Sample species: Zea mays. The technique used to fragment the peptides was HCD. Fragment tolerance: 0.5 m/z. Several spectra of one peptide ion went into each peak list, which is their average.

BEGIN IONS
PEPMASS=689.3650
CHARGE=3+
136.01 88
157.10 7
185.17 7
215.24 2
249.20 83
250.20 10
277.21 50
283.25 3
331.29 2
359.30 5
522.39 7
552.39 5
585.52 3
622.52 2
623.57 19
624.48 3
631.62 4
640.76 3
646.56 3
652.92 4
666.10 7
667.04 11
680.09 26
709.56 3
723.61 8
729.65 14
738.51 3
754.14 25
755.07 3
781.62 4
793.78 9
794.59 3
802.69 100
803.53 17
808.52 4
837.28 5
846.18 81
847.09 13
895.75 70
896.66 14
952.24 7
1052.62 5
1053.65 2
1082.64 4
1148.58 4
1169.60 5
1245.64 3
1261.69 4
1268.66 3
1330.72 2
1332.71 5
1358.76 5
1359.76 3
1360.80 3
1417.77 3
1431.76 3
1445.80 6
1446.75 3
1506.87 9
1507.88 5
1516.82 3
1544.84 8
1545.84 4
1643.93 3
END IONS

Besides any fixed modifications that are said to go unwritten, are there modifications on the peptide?
No, none.

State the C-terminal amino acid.
K (lysine).

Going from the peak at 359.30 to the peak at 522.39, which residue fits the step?
Gap of 163.09 observed, consistent with residue mass 163.06 for tyrosine (Y).

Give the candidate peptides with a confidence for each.
YLVSPPEIDRTSGEYLVK [99%]

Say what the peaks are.
136.01 -> imm. Y | 249.20 -> a2 | 277.21 -> b2 | 359.30 -> y3 | 522.39 -> y4 | 680.09 -> b12(2+) | 754.14 -> y13(2+) | 793.78 -> y14-H2O(2+) | 802.69 -> y14(2+) | 846.18 -> y15(2+) | 895.75 -> y16(2+) | 1052.62 -> y9 | 1053.65 -> y9 13C | 1358.76 -> b12 | 1359.76 -> b12 13C | 1506.87 -> y13 | 1507.88 -> y13 13C | 1544.84 -> b14 | 1545.84 -> b14 13C

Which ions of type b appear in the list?
b2, b12 and b14.

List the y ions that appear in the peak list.
y3, y4, y9, y13, y14, y15 and y16.